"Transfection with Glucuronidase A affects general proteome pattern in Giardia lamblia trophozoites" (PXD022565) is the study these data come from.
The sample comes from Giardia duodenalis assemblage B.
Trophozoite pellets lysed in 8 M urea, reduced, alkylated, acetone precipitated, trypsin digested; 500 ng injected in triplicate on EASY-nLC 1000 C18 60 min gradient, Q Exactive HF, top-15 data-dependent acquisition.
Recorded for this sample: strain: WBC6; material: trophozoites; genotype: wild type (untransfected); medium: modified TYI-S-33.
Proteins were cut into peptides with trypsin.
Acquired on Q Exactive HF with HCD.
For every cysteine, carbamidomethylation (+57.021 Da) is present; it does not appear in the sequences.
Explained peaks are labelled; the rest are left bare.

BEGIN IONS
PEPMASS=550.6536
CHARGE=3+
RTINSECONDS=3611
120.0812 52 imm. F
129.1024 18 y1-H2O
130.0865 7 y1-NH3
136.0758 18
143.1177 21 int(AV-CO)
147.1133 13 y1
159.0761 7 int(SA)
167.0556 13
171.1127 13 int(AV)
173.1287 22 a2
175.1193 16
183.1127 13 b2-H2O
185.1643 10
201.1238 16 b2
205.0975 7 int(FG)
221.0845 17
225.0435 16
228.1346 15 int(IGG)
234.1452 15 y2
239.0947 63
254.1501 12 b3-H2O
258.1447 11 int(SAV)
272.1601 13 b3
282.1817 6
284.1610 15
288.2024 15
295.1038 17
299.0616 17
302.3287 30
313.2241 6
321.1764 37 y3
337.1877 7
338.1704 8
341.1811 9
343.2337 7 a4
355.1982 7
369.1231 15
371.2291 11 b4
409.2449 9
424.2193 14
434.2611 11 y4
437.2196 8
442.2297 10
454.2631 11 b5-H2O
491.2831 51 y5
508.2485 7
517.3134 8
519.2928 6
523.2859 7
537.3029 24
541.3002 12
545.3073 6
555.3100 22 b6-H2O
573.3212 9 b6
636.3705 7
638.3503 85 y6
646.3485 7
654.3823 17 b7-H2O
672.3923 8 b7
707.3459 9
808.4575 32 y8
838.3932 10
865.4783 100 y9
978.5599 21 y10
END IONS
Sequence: LSAVTTVIGGIFGLSSK
Posterior probability: 99%
PTMs: none
Theoretical neutral mass: 1648.9400 Da
Precursor mass error: -0.6 ppm
Share of listed intensity explained: 60%
Cleavages seen: 13 of 16
Species: Giardia duodenalis
Measured neutral mass: 1648.939 Da